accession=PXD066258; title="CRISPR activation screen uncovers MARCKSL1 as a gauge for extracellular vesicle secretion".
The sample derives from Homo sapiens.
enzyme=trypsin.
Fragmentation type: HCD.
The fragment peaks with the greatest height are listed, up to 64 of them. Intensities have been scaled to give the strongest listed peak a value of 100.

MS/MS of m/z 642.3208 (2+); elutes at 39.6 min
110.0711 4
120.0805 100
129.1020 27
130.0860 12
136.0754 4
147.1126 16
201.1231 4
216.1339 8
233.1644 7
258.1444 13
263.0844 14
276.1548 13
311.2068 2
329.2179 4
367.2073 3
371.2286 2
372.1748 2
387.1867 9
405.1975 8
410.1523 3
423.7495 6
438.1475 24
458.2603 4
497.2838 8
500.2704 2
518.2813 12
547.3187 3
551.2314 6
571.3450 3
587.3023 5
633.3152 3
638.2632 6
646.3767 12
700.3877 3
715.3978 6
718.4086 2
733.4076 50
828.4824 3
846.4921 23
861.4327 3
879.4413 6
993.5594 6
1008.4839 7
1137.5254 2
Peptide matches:
#1 C[Pyro-carbamidomethyl]FFLSKIEEK: 75%
Interpreted peaks:
  147.1126 y1
  276.1548 y2
  405.1975 y3
  518.2813 y4
  646.3767 y5
  733.4076 y6
  367.2073 y6^2
  846.4921 y7
  423.7495 y7^2
  993.5594 y8
  497.2838 y8^2
  438.1475 b3
  551.2314 b4
  638.2632 b5
  879.4413 b7
  1008.4839 b8
  1137.5254 b9
  129.1020 y1-H2O
  130.0860 y1-NH3
  258.1444 y2-H2O
  387.1867 y3-H2O
  500.2704 y4-H2O
  715.3978 y6-H2O
  828.4824 y7-H2O
  861.4327 b7-H2O
  263.0844 a2
  410.1523 a3
  633.3152 prec-H2O^2
  201.1231 int. LS
  216.1339 int. SK
  311.2068 int. LSK-H2O
  329.2179 int. LSK
  371.2286 int. KIE
  372.1748 int. IEE
  458.2603 int. SKIE
  120.0805 Imm-F